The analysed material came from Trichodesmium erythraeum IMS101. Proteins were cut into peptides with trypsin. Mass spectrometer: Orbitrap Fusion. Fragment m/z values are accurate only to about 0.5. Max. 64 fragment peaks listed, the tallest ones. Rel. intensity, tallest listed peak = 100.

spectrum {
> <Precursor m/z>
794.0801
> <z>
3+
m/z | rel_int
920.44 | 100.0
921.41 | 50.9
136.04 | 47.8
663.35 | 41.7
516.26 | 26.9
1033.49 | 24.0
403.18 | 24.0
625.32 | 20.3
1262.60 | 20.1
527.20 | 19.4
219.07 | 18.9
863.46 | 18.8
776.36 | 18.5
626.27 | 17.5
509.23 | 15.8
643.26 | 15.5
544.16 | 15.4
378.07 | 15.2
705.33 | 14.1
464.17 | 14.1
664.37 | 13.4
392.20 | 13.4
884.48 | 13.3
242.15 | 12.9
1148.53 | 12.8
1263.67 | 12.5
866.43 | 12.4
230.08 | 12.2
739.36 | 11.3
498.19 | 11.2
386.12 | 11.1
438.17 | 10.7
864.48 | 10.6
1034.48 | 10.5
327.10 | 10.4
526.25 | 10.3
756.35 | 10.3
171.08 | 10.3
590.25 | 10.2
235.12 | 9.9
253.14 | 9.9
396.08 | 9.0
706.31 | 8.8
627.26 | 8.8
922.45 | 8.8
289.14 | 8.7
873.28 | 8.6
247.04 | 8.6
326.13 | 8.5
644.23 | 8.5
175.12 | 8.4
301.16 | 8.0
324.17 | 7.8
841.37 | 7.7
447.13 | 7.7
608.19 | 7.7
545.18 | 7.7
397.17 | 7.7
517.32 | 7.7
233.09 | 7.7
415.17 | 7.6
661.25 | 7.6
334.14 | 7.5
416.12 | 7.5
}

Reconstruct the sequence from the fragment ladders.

The precursor m/z of 794.0801 at charge 3+ translates to a neutral mass of 2379.218 Da.

Start at 19.018 (water plus a proton) and follow the y series from the C-terminus:
y1 175.12: +156.10 = R
y2 289.14: +114.02 = N
y3 403.18: +114.04 = N
y4 516.26: +113.08 = L/I
y5 663.35: +147.09 = F
y6 776.36: +113.01 = L/I
y7 863.46: +87.10 = S
y8 920.44: +56.98 = G
y9 1033.49: +113.05 = L/I
y10 1148.53: +115.04 = D
y11 1262.60: +114.07 = N
Beyond the last y ion, up to the whole peptide (MH+): 1117.63 = a gap, left open

From the N-terminus, the b series, with one proton (1.007) as its origin:
b? 544.16: +543.15 = a gap, left open
b? 643.26: +99.10 = V
b? 756.35: +113.09 = L/I
b? 884.48: +128.13 = K/Q

From b 884.48, y 1262.60 and the neutral mass: 234.15 = a gap that fits A + Y, or F + S, or H + P, or M(+15.99) + S (order open)

Putting the steps together: {543.15}VL(K/Q){234.15}NDLGSLFLNNR. This is not a full sequence. Mass does not tell L from I, so L stands for either.

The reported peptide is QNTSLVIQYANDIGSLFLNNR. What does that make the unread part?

Gap 543.15 -> QNTSL (543.265)
Gap 234.15 -> YA (234.100)
The whole peptide comes to 2379.218 Da, against 2379.218 measured.

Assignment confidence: almost certain
Fragment matches:
136.04  Y immonium
175.12  y1
289.14  y2
326.13  b3-H2O
327.10  b3-NH3
386.12  y3-NH3
403.18  y3
498.19  y4-H2O
516.26  y4
526.25  b5-H2O
527.20  b5-NH3
544.16  b5
625.32  b6-H2O
643.26  b6
644.23  b6 13C
663.35  y5
664.37  y5 13C
739.36  b7-NH3
756.35  b7
776.36  y6
863.46  y7
864.48  y7 13C
866.43  b8-H2O
884.48  b8
920.44  y8
921.41  y8 13C
1033.49  y9
1034.48  y9 13C
1148.53  y10
1262.60  y11
1263.67  y11 13C